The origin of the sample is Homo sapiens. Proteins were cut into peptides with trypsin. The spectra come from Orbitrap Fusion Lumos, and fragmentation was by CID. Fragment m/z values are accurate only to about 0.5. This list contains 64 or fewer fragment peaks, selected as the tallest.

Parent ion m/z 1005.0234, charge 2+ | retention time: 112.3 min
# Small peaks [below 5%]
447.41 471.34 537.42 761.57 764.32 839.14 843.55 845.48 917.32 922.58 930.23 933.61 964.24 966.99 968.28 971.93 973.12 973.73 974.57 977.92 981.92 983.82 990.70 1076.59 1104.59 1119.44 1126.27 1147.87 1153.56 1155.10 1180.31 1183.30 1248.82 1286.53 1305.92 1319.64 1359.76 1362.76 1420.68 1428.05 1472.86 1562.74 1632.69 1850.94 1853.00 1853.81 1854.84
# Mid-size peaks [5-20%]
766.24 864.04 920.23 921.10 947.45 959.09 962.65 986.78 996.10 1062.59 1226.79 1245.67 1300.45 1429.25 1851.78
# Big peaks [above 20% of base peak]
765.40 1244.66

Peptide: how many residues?
A total of 14 residues.

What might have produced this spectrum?
(+229.16)-FC(+57.02)LDPAEGENSIAK(+229.16) - confident, 99%

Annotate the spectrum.
447.41,y2
537.42,b2
761.57,y5
765.40,b4
766.24,b4 M+1
933.61,b6
947.45,y7
996.10,parent-H2O^2
1062.59,b7
1076.59,y8
1119.44,b8
1226.79,y10-H2O
1244.66,y10
1245.67,y10 M+1
1359.76,y11
1362.76,b10
1472.86,y12
1562.74,b12
1632.69,y13

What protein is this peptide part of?
Dystonin (DST, Q03001), residues 4983 to 4996.